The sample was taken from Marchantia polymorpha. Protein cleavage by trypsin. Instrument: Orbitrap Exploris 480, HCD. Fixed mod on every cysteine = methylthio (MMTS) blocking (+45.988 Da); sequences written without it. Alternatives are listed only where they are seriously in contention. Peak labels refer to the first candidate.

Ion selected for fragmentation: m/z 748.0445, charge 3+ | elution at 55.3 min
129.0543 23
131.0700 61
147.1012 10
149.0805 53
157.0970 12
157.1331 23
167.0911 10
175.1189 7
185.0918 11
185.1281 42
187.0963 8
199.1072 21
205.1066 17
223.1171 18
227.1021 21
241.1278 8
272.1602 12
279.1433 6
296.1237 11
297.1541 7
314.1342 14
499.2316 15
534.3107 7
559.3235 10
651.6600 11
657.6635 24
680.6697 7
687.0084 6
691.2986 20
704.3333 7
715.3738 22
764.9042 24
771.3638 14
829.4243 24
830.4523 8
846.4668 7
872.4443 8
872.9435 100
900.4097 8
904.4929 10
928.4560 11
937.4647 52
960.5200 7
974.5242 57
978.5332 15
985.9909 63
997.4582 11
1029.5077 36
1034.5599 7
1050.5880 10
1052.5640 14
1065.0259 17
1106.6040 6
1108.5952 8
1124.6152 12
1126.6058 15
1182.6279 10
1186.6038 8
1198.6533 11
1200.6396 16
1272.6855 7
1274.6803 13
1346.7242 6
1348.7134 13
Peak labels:
m/z 175.1189: y1
m/z 559.3235: y5
m/z 846.4668: y8
m/z 974.5242: y9
m/z 1186.6038: y11
m/z 715.3738: y13^2
m/z 764.9042: y14^2
m/z 829.4243: y15^2
m/z 872.9435: y16^2
m/z 937.4647: y17^2
m/z 985.9909: y18^2
m/z 657.6635: y18^3
m/z 1029.5077: y19^2
m/z 1065.0259: y20^2
m/z 185.1281: b2
m/z 272.1602: b3
m/z 928.4560: y17-H2O^2
m/z 157.1331: a2
m/z 157.0970: internal-SP-CO
m/z 185.0918: internal-SP
m/z 199.1072: internal-TP
m/z 227.1021: internal-PE
m/z 296.1237: internal-SPE-H2O
m/z 314.1342: internal-SPE
Ranking:
1. LASPESEVSRPN[Deamidated]QVSTPVSTR 0.95
Modifications: deamidation on N12 | Precursor mass error: -5.4 ppm | Backbone bonds with an ion: 13 of 20 | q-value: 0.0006 | Order not fixed by the main ion series: S9-R10, P11-N12, V14-T16, P17-T20